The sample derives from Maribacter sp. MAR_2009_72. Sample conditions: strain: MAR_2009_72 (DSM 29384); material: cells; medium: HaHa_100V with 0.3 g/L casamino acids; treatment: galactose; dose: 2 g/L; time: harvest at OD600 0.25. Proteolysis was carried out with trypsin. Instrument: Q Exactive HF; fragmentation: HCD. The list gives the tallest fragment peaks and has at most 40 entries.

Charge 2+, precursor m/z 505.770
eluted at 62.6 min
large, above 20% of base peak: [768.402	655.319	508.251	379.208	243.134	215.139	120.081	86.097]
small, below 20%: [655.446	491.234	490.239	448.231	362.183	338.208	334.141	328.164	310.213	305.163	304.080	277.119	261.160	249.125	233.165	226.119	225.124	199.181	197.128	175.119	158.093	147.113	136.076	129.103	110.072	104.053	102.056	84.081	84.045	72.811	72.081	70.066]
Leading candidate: ELIFEGFR, 99%
Mods: none | Calculated mass: 1009.5233 Da | Matched intensity: 87% | Bonds covered: 5 of 7 | Residues the ladder does not order: E1-L2, G6-F7
Annotation: 84.045 immonium E-H2O, 86.097 immonium L/I, 102.056 a1, 120.081 immonium F, 158.093 y1-NH3, 175.119 y1, 215.139 a2, 225.124 b2-H2O, 233.165 int IF-CO, 243.134 b2, 249.125 int FE-CO, 261.160 int IF, 277.119 int FE, 305.163 y2-NH3, 328.164 y5 2+, 334.141 int FEG, 338.208 b3-H2O, 362.183 y3-NH3, 379.208 y3, 490.239 y4-H2O, 508.251 y4, 655.319 y5, 768.402 y6